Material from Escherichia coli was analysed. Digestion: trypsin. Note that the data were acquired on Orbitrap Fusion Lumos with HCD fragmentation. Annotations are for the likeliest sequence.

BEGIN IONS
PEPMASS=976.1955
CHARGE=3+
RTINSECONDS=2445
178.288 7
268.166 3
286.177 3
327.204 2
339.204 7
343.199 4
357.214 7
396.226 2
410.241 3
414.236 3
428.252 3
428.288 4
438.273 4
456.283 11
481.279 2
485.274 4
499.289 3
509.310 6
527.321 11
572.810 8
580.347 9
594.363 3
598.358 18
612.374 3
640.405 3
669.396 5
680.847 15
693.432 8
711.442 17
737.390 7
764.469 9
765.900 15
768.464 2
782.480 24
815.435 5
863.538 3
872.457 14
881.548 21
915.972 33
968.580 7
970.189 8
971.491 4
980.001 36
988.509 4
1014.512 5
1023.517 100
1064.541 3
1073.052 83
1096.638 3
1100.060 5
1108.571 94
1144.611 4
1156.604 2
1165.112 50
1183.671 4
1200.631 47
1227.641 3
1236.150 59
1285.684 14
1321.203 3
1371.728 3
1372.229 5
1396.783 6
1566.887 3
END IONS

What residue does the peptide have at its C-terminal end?
Arginine, i.e. R.

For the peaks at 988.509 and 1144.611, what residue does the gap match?
A residue mass of 156.101, that of arginine (R), matches the observed gap of 156.102.

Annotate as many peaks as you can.
988.509 = y9; 1144.611 = y10 +R; 572.810 = y10 2+; 680.847 = y12 2+ +TD; 737.390 = y13 2+ +I; 765.900 = y14 2+ +G; 815.435 = y15 2+ +V; 872.457 = y16 2+ +N; 915.972 = y17 2+ +S; 980.001 = y18 2+ +Q; 1023.517 = y19 2+ +S; 1073.052 = y20 2+ +V; 1108.571 = y21 2+ +A; 1165.112 = y22 2+ +L; 1200.631 = y23 2+ +A; 1236.150 = y24 2+ +A; 1285.684 = y25 2+ +V; 1321.203 = y26 2+ +A; 1371.728 = y27 2+ +T; 286.177 = b3 +LAT; 357.214 = b4 +A; 456.283 = b5 +V; 527.321 = b6 +A; 598.358 = b7 +A; 711.442 = b8 +L; 782.480 = b9 +A; 881.548 = b10 +V; 968.580 = b11 +S; 1096.638 = b12 +Q; 1183.671 = b13 +S; 1396.783 = b15 +NV; 1566.887 = b17 +GI; 971.491 = y9-NH3; 1014.512 = y19-H2O 2+; 1064.541 = y20-NH3 2+; 1100.060 = y21-NH3 2+; 1156.604 = y22-NH3 2+; 1227.641 = y24-NH3 2+; 268.166 = b3-H2O; 339.204 = b4-H2O; 438.273 = b5-H2O; 509.310 = b6-H2O; 580.347 = b7-H2O; 693.432 = b8-H2O; 764.469 = b9-H2O; 863.538 = b10-H2O; 428.288 = a5; 970.189 = precursor-H2O 3+; 327.204 = internal-AALA; 343.199 = internal-ATAV; 410.241 = internal-PQLA; 481.279 = internal-PQLAA; 1372.229 = y27 2+ M+1

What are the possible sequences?
- LATAVAALAVSQSNVGITDRPQLAAMMAR (confident)

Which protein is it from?
1-phosphofructokinase (fruK, P0AEX1), residues 277 to 305.

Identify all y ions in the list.
y9, y10, y12, y13, y14, y15, y16, y17, y18, y19, y20, y21, y22, y23, y24, y25, y26 and y27.

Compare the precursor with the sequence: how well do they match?
The calculated value is m/z 976.1916, and the resulting error is +4.0 ppm.